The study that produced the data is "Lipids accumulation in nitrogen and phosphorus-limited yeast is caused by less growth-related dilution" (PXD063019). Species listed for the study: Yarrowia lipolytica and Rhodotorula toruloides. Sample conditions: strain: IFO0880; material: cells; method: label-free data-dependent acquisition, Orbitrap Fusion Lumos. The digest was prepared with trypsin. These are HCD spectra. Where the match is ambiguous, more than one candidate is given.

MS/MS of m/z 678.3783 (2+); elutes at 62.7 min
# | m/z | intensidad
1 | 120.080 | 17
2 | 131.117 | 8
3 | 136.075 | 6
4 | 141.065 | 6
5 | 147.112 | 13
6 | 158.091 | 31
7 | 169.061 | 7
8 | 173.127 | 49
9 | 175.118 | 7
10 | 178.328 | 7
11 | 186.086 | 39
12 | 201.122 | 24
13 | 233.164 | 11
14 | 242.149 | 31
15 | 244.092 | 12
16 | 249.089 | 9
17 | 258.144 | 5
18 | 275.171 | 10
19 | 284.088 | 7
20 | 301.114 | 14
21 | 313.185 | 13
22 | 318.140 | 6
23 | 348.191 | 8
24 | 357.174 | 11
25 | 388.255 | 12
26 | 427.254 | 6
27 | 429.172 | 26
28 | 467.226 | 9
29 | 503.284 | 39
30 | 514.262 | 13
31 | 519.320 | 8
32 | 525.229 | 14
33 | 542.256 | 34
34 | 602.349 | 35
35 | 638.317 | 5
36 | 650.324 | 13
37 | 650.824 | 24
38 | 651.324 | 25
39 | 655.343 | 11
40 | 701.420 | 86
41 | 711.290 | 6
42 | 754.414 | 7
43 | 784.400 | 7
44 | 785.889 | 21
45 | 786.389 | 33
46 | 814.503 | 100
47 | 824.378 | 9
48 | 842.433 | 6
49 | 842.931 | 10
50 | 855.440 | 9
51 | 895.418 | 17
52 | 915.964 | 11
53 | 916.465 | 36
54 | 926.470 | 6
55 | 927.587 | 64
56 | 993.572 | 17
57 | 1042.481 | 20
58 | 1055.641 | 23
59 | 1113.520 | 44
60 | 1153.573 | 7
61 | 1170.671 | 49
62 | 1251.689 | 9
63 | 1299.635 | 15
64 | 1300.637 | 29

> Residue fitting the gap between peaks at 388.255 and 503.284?
The spacing comes out at 115.029. That corresponds to aspartate (D), residue mass 115.027.

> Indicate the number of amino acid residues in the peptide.
The peptide is 12 residues long.

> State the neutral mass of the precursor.
Neutral mass = 2 × (m/z − 1.00728) = 1354.742 Da.

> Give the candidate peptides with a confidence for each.
- NADQLIVVDIQK (confidence 99%)

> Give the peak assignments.
mz,ion
814.503,y7
701.420,y6
927.587,y8
1170.671,y10
186.086,b2
503.284,y4
602.349,y5
542.256,b5
242.149,QL internal
158.091,a2
429.172,b4
1055.641,y9
301.114,b3
525.229,b5-NH3
514.262,a5
147.112,y1
388.255,y3
244.092,DQ internal
357.174,DQL internal
655.343,b6
275.171,y2
519.320,y9-H2O²⁺
169.061,b2-NH3
754.414,b7
284.088,b3-NH3
427.254,IVVD internal
258.144,y2-NH3
638.317,b6-NH3